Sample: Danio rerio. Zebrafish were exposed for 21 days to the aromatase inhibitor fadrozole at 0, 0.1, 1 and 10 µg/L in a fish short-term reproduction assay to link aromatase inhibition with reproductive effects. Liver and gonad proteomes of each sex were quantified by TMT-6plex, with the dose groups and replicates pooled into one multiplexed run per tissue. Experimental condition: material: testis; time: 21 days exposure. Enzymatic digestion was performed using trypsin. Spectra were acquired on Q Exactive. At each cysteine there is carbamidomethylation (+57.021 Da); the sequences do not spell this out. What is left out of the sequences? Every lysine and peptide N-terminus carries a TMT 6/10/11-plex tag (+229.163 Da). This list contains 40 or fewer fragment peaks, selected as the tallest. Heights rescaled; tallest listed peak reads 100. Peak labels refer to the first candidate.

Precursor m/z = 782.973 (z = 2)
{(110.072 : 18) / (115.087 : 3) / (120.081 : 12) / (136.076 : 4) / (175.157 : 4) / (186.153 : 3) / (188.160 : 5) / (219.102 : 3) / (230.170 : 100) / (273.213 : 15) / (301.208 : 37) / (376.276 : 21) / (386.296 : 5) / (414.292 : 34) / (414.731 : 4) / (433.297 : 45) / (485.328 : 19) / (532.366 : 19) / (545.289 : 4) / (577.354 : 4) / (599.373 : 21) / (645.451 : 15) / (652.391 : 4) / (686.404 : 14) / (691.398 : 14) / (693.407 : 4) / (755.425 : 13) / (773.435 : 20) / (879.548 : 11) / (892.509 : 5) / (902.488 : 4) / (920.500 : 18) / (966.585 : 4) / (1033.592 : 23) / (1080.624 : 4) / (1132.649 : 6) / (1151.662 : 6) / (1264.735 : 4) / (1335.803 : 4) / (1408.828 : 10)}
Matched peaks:
  376.276 y1
  433.297 y2
  532.366 y3
  645.451 y4
  879.548 y6
  966.585 y7
  1080.624 y8
  1151.662 y9
  1264.735 y10
  301.208 b1
  414.292 b2
  485.328 b3
  599.373 b4
  686.404 b5
  773.435 b6
  920.500 b7
  1033.592 b8
  1132.649 b9
  755.425 b6-H2O
  902.488 b7-H2O
  273.213 a1
  386.296 a2
  892.509 a7
  120.081 immonium F
  230.170 cleaved tag
Match: ALANSSFLVGK
ID confidence: 0.99
Monoisotopic mass: 1563.9390 Da | Share of listed intensity explained: 84% | Backbone bonds with an ion: 10 of 10 | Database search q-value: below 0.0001 | Neutral mass: 1563.931 Da